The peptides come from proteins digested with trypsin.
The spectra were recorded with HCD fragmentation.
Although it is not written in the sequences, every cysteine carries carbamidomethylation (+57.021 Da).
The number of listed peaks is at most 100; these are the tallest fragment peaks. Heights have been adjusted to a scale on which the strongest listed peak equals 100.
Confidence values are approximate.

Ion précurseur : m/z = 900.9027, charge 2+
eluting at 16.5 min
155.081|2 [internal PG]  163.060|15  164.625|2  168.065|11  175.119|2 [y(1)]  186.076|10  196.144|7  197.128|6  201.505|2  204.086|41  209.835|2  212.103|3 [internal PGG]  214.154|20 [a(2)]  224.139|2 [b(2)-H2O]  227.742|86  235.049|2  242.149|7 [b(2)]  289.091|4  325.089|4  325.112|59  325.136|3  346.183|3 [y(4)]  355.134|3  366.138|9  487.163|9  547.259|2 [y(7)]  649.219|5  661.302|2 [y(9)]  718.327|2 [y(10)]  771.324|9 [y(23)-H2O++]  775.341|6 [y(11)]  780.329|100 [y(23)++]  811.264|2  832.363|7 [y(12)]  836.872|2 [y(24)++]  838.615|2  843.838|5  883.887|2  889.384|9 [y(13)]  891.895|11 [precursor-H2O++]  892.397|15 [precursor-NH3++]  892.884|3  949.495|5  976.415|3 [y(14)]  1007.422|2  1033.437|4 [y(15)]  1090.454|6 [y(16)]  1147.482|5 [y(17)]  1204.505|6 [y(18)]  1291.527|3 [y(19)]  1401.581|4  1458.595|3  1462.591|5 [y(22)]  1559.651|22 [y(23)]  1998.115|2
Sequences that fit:
1. QIPGGGSGGGGSGGGGGGGGSGGGR	near certain, 99%
Formula: C67H109N29O30 | Mass error: +0.7 ppm | Explained intensity: 45% | Bond coverage: 17 of 24 | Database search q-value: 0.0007 | Neutral mass: 1799.791 Da